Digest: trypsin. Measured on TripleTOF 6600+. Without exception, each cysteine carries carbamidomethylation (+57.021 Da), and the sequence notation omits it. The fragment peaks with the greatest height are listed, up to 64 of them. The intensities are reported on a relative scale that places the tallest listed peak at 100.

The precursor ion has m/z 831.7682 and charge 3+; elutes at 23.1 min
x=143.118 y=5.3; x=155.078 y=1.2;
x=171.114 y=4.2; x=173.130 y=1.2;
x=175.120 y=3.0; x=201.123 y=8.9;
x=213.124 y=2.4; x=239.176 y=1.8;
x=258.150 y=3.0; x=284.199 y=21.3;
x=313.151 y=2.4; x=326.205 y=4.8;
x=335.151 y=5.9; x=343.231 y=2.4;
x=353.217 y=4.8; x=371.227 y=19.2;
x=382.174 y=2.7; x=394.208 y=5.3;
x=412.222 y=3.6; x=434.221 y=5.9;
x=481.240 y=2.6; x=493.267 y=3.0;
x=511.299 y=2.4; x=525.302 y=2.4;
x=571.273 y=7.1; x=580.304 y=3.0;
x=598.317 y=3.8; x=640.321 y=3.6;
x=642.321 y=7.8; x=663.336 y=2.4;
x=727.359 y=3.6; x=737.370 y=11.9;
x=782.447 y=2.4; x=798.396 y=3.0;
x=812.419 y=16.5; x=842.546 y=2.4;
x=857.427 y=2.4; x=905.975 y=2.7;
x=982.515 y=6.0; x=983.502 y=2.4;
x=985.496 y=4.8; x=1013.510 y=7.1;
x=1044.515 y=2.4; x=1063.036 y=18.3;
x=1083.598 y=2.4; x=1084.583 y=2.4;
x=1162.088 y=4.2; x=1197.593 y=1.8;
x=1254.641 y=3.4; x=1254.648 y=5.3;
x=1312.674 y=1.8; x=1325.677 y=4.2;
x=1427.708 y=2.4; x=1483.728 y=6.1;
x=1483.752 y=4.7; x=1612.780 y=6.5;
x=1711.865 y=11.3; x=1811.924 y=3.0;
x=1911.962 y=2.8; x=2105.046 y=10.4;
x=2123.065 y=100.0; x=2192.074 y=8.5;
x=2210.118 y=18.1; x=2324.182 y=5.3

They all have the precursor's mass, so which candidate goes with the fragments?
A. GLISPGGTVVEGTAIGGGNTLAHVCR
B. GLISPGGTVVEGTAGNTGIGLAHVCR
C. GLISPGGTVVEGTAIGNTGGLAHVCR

B. b and y ions matched in the spectrum: 22 for A, 25 for B and 23 for C.

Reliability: confident
Assigned peaks:
143.12  a2
171.11  b2
173.13  int IS-CO
175.12  y1
201.12  int IS
284.20  b3
313.15  y5-NH3(2+)
335.15  y2
353.22  b4-H2O
371.23  b4
412.22  int PGGTV
434.22  y3
525.30  b6
571.27  y4
642.32  y5
663.34  y13(2+)
737.37  y23(3+)
782.45  b9
798.40  y16-NH3(2+)
812.42  y7
905.98  y18(2+)
982.52  y9
1013.51  y21(2+)
1162.09  y24(2+)
1197.59  y11
1254.64  y12
1325.68  y13
1483.75  y15
1612.78  y16
1711.87  y17
1911.96  y19
2105.05  y22-H2O
2123.07  y22
2192.07  y23-H2O
2210.12  y23